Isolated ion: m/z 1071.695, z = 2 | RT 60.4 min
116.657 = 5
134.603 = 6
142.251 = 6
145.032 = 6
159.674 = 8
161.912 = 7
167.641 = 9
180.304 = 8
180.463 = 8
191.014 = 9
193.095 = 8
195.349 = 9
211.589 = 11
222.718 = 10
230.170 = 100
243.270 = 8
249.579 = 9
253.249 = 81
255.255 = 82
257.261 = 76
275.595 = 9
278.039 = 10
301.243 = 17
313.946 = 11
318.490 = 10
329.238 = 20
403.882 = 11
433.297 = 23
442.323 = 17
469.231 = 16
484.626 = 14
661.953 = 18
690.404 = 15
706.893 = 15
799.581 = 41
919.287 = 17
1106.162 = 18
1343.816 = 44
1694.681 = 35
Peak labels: 433.297 (y2) | 1343.816 (y12) | 329.238 (b1) | 442.323 (b2) | 799.581 (b3) | 301.243 (a1) | 230.170 (tag ion)
Best match: [TMT6plex]-VIK[TMT6plex]PTVLIGSSGVGK[TMT6plex]
ID confidence: highly likely, 90%
Share of listed intensity explained: 32%
Bonds covered: 4 of 14
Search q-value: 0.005
Measured neutral mass: 2141.375 Da

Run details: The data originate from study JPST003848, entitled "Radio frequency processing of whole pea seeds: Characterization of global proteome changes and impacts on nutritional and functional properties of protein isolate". The sample was obtained from Lathyrus oleraceus subsp. oleraceus. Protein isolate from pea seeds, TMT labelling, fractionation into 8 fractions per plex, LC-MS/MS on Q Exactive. Recorded for this sample: material: seed protein isolate. Peptides were produced with trypsin as the protease. The experiment used Q Exactive as its mass spectrometer.